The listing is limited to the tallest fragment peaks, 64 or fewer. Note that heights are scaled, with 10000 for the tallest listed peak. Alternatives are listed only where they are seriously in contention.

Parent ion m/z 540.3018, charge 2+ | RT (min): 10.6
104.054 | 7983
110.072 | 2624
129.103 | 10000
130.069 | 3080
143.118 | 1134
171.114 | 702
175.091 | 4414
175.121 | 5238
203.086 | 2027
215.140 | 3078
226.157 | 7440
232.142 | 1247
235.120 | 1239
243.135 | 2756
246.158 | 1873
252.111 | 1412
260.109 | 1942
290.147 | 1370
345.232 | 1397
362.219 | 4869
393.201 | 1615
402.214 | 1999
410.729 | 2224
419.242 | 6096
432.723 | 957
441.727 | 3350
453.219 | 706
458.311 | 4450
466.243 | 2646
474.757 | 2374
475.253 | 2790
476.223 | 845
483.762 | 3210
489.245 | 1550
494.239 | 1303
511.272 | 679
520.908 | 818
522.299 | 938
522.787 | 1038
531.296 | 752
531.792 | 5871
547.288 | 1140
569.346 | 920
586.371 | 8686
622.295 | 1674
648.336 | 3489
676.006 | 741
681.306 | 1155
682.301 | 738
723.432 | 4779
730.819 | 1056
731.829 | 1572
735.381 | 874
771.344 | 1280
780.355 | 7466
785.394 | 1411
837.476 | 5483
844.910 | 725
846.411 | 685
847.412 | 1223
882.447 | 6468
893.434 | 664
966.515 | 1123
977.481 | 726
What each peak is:
- 175.12: y1 +R
- 246.16: y2 +A
- 458.31: y4 +LV
- 586.37: y5 +Q
- 723.43: y6 +H
- 362.22: y6++
- 837.48: y7 +N
- 419.24: y7++
- 966.52: y8 +E
- 483.76: y8++
- 243.14: b2 +LE
- 494.24: b4 +NH
- 622.30: b5 +Q
- 735.38: b6 +L
- 569.35: y5-NH3
- 410.73: y7-NH3++
- 474.76: y8-H2O++
- 475.25: y8-NH3++
- 476.22: b4-H2O
- 215.14: a2
- 466.24: a4
- 531.30: parent-H2O++
- 531.79: parent-NH3++
- 143.12: int. VA-CO
- 171.11: int. VA
- 252.11: int. NH
- 110.07: H immonium
Candidates, best first:
1. LENHQLVAR [0.90]
Share of listed intensity explained: 48% | Protein: Large ribosomal subunit protein bL17 (rplQ, A0A4P6HNR9) | Measured neutral mass: 1078.589 Da | Residues the ladder does not order: none

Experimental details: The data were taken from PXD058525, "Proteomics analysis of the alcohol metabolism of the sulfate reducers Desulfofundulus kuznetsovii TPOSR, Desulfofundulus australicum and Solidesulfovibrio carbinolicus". Recorded for this sample: material: cells; genotype: wild type; treatment: electron donor: ethanol; dose: 20 mM; medium: sulfate basal medium with cobalt and vitamin B12; time: mid-exponential phase. Digestion was done with trypsin. For these measurements the instrument was Orbitrap Exploris 480 and fragmentation was done by HCD.